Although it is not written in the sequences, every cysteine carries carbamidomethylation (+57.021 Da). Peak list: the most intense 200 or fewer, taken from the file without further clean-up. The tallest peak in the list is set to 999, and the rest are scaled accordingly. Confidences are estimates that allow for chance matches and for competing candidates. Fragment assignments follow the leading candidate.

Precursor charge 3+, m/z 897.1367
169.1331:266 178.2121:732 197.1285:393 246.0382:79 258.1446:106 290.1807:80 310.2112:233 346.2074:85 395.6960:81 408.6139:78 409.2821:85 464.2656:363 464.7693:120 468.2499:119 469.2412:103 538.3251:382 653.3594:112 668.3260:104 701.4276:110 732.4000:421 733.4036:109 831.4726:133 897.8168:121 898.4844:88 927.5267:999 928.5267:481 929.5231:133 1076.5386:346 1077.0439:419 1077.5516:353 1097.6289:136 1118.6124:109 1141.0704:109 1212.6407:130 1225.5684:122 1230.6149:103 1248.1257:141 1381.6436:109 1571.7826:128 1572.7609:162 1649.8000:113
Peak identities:
- 169.1331: a2
- 197.1285: b2
- 258.1446: y2-NH3
- 310.2112: b3
- 346.2074: y3
- 409.2821: b4
- 464.2656: y7(2+)
- 464.7693: y7(2+) 13C
- 469.2412: internal PEK[GG]
- 538.3251: b5
- 653.3594: internal PEK[GG]LA
- 701.4276: y5
- 927.5267: y7
- 928.5267: y7 13C
- 929.5231: y7 13C2
- 1076.5386: y18(2+)
- 1077.0439: y18(2+) 13C
- 1077.5516: y18(2+) 13C2
- 1097.6289: y9
- 1141.0704: y19(2+)
- 1212.6407: y10
- 1571.7826: y13
- 1649.8000: b15
Candidates, best first:
1. PVIVEPLEQLDDEDGLPEK[GG]LAQK | 99%
Modifications: a diglycine remnant of ubiquitin on K19; Molecular formula: C118H193N29O42; Calculated mass: 2688.3858 Da; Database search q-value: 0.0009; Taxon: Homo sapiens; Order taken from the database: P1-V2, P6-L10, D11-E13, P17-E18, K19-L20, A21-K23

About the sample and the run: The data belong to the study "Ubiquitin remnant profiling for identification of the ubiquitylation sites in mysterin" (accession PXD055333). Taxonomy: Homo sapiens. Sample details: strain: HEK293T; material: cells; genotype: mysterin RING finger mutant (H4014N) overexpression; extract: K-ε-GG ubiquitin remnant peptide enrichment. Protein digestion was performed with trypsin. For these measurements the instrument was Orbitrap Fusion Lumos and fragmentation was done by HCD.